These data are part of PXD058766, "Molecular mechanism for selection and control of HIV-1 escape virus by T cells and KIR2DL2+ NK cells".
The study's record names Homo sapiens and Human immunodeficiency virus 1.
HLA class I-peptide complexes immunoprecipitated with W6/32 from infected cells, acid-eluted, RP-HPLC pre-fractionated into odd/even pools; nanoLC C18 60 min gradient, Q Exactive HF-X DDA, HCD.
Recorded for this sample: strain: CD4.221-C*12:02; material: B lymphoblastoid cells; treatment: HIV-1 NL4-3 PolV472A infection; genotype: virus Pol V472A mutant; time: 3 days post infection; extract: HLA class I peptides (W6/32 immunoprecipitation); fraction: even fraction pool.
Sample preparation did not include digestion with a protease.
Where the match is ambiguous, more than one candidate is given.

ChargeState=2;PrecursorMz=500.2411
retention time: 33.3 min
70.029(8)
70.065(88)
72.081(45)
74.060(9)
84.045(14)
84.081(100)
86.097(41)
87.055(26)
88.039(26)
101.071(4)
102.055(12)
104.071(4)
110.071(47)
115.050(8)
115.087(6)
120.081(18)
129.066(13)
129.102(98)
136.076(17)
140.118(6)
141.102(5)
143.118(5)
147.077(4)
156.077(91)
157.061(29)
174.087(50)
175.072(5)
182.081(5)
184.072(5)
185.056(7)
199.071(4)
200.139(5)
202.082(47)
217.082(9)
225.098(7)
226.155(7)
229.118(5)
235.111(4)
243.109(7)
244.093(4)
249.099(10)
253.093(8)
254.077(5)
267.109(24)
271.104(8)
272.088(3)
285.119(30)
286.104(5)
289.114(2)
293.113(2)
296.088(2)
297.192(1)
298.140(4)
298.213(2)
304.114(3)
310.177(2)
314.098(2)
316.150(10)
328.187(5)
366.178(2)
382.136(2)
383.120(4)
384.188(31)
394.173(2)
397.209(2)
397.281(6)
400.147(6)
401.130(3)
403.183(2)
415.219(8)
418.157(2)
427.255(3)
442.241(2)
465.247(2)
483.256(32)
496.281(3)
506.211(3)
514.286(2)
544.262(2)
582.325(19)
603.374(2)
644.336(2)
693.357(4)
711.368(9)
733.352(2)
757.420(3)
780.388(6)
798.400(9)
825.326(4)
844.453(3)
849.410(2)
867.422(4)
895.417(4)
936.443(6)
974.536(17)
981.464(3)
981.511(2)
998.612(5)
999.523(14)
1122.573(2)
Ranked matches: {"NSSEVVVEH": "99%"}
Calculated mass: 998.4669 Da | Precursor mass error: +0.8 ppm | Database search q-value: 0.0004
Ion assignments:
y1	156.077
y2	285.119
y3	384.188
y4	483.256
y5	582.325
y6	711.368
y7	798.400
b2	202.082
b3	289.114
b4	418.157
y2-18	267.109
y3-18	366.178
y4-18	465.247
y6-18	693.357
y7-18	780.388
y8-18	867.422
b2-18	184.072
b2-17	185.056
b3-18	271.104
b3-17	272.088
b4-18	400.147
b4-17	401.130
a1	87.055
a2	174.087
int. SS-28	147.077
int. SS-18	157.061
int. SS	175.072
int. SE-18	199.071
int. SE	217.082
int. EV	229.118
int. SSE-18	286.104
int. SEV-18	298.140
int. VVV	298.213
int. SSE	304.114
int. EVV-18	310.177
int. SEV	316.150
int. EVV	328.187
int. SSEV	403.183
int. SEVV	415.219
int. EVVV	427.255
immonium V	72.081
immonium E-18	84.045
immonium E	102.055
immonium H	110.071